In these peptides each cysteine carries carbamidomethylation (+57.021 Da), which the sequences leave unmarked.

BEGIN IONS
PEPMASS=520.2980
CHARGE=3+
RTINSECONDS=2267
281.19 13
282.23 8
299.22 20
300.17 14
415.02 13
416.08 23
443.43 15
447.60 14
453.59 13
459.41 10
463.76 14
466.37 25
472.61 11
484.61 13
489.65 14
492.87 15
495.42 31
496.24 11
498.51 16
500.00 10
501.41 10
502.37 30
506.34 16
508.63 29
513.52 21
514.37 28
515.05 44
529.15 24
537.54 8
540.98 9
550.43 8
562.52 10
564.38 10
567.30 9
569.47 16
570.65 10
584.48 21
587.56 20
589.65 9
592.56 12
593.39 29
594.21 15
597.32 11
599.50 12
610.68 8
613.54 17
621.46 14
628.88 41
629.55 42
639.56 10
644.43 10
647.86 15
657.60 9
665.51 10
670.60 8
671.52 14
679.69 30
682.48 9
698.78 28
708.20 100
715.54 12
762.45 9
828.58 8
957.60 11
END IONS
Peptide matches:
1. GSGTAEVELKKGAALK [very high, 99%]
Matched intensity: 27% | Backbone bonds with an ion: 10 of 15 | From protein: Pyruvate kinase (PKM, A0ABM5EXZ5) | Position in protein: 164-179 | Organism: Pogona vitticeps | Neutral mass: 1557.872 Da
Fragment assignments: 415.02 (y8²⁺) | 459.41 (y5) | 529.15 (y10²⁺) | 587.56 (y6) | 593.39 (y11²⁺) | 628.88 (y12²⁺) | 679.69 (y13²⁺) | 708.20 (y14²⁺) | 715.54 (y7) | 828.58 (y8) | 957.60 (y9)

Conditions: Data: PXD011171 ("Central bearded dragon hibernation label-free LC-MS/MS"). Organism: Pogona vitticeps. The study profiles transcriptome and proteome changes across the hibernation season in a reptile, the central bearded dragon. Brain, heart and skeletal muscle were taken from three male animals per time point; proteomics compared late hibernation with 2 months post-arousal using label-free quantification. Proteins were subjected to digestion with trypsin. The mass spectrometer used for acquisition was Orbitrap Fusion Lumos. Expect fragment mass errors of up to 0.5 m/z.